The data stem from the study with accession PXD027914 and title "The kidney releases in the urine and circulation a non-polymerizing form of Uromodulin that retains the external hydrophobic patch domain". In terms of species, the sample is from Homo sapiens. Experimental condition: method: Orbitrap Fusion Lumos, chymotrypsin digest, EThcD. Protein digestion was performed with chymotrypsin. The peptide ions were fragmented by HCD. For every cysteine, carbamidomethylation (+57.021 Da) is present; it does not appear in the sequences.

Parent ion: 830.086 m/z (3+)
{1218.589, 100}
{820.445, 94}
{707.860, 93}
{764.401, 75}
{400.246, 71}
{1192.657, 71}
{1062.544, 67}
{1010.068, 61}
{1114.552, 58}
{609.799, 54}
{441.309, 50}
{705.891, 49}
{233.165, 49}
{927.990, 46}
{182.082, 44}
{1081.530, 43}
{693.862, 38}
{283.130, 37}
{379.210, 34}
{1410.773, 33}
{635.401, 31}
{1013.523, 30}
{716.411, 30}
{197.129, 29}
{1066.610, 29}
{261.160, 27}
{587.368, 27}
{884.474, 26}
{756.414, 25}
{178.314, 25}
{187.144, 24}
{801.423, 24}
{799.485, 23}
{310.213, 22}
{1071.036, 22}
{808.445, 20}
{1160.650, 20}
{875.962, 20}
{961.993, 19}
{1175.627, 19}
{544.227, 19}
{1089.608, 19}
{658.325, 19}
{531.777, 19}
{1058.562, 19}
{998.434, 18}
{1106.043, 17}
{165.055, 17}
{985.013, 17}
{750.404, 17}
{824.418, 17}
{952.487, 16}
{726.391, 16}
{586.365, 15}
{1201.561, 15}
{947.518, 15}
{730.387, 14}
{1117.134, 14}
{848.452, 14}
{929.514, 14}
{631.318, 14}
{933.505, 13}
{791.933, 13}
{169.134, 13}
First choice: LFSDGNSQGATPAAIEKAVQEAQR, 0.99
Explained intensity: 31% | Bonds covered: 15 of 23 | Taxon: Homo sapiens | Precursor neutral mass: 2487.236 Da | Peptide ends: one end was not made by the enzyme | Residues the ladder does not order: L1-F2, P12-I15, Q20-R24
What each peak is: a2 (233.165) | b2 (261.160) | y5 (631.318) | y13++ (705.891) | y6 (730.387) | y14++ (756.414) | y15++ (791.933) | y7 (801.423) | y16++ (820.445) | p-NH3+++ (824.418) | y17-NH3++ (875.962) | y17++ (884.474) | y18++ (927.990) | y8 (929.514) | y19++ (985.013) | y20++ (1013.523) | y9 (1058.562) | y21++ (1071.036) | y22-NH3++ (1106.043) | y22++ (1114.552) | y13 (1410.773)